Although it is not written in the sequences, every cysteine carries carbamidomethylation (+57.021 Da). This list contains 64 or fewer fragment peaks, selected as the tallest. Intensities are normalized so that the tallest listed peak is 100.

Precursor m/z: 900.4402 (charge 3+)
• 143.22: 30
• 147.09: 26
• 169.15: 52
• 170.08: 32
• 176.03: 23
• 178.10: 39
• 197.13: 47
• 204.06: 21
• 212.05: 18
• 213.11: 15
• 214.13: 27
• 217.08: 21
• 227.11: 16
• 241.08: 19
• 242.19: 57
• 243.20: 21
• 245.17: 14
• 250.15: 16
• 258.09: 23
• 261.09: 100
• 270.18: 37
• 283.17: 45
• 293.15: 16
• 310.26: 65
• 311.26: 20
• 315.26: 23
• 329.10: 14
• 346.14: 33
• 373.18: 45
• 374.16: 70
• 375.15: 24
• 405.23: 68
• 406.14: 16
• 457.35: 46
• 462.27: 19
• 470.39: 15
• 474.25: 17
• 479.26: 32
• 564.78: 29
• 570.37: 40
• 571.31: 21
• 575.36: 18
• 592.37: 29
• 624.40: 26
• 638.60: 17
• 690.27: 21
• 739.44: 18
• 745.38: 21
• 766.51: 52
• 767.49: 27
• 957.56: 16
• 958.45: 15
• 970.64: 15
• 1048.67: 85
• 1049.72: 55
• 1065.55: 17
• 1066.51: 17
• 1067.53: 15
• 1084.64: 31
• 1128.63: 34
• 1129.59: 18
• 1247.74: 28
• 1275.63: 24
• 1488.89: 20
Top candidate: CPFPSRPDNGFVNYPANPVLFYK, 99%
Modifications: only the fixed ones; Formula: C127H179N31O33S; Calculated monoisotopic mass: 2698.3002 Da; Mass error: -0.5 ppm; Share of listed intensity explained: 42%; Bond coverage: 13 of 22; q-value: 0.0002
Ions assigned: 147.09 = y1; 310.26 = y2; 457.35 = y3; 570.37 = y4; 766.51 = y6; 1048.67 = y9; 258.09 = b2; 405.23 = b3; 745.38 = b6; 373.18 = b6++; 957.56 = b8; 479.26 = b8++; 1128.63 = b10; 564.78 = b10++; 1275.63 = b11; 638.60 = b11++; 1488.89 = b13; 1065.55 = b19++; 293.15 = y2-NH3; 474.25 = a4; 406.14 = b3 iso1; 767.49 = y6 iso1; 1049.72 = y9 iso1; 1129.59 = b10 iso1

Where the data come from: Proteins were proteolysed with trypsin. The method of fragmentation was HCD. Fragment m/z values are accurate only to about 0.5.